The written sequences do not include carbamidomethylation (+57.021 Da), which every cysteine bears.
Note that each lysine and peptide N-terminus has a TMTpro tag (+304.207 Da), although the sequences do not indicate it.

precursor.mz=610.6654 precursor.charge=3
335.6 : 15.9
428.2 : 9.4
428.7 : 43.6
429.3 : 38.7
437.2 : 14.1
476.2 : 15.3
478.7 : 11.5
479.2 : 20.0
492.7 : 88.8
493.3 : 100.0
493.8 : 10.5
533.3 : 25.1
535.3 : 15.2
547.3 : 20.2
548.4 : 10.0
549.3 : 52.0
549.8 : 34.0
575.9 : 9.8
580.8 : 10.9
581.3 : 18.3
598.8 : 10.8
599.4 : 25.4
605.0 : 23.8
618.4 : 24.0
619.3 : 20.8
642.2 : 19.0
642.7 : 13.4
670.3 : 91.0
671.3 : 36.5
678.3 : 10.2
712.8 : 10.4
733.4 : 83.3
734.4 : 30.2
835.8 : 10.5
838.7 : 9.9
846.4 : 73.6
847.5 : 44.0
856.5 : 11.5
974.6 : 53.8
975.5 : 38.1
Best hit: LDHWQIDAASITR
Assignment confidence: 99%
Mass error: -0.7 ppm
Intensity explained: 69%
Backbone bonds with an ion: 8 of 12
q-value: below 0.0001
From protein: Desferrioxamine E biosynthesis protein DesD, Siderophore synthetase superfamily, group C, Siderophore synthetase component, ligase (KY5_2924, A0A291Q8I5)
Protein positions: 66-78
Protein's organism: Streptomyces formicae
Neutral mass: 1828.974 Da
Annotation:
335.6 → b3^2
428.7 → b4^2
476.2 → y4
478.7 → y9-H2O^2
492.7 → b5^2
533.3 → b2
547.3 → y5
549.3 → b6^2
581.3 → y10^2
605.0 → p-H2O^3
618.4 → y6
642.7 → b8^2
670.3 → b3
671.3 → b3 iso1
678.3 → b9^2
712.8 → b10-NH3^2 or b10-H2O^2
733.4 → y7
734.4 → y7 iso1
846.4 → y8
847.5 → y8 iso1
856.5 → b4
974.6 → y9
975.5 → y9 iso1

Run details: Source species: Streptomyces formicae. Peptides were produced with trypsin as the protease. Setup: Orbitrap Eclipse, CID. Fragment tolerance: 0.5 m/z.